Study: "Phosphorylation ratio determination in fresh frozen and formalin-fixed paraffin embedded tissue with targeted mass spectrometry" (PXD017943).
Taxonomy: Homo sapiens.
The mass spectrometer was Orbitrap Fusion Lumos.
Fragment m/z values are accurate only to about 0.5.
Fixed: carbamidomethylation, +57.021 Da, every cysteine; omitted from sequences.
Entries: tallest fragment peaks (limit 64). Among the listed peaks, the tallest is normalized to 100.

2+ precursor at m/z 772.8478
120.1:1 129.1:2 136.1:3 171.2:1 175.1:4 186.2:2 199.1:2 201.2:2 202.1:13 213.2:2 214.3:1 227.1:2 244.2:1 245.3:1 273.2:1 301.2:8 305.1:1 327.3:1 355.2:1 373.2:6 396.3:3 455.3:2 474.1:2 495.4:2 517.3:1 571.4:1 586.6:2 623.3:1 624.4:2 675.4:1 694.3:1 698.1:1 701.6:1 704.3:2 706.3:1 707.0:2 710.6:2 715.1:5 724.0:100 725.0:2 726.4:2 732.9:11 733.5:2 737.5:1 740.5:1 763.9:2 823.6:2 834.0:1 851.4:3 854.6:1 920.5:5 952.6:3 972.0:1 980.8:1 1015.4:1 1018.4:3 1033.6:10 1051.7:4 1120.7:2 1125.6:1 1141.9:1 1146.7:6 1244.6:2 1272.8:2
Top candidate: SNVLLS[Phospho]FDDTPEK
Estimated confidence: high, 98%
Modifications: phosphorylation on S6; Chemical formula: C64H102N15O27P; Calculated mass: 1543.6807 Da; Mass error: +0.2 ppm; Bond coverage: 6 of 12; Protein match: Tuberin (TSC2, P49815); Position in protein: 918-930; Taxon: Homo sapiens; Order taken from the database: S1-N2, F7-D9, P11-K13
Explained peaks: precursor-H3PO4++ (724.0), b2 (202.1), y9-H3PO4 (1033.6), b3 (301.2), y10-H3PO4 (1146.7), y3 (373.2), y8-H3PO4 (920.5), y7 (851.4), y8 (1018.4), b4-H2O (396.3), y4 (474.1)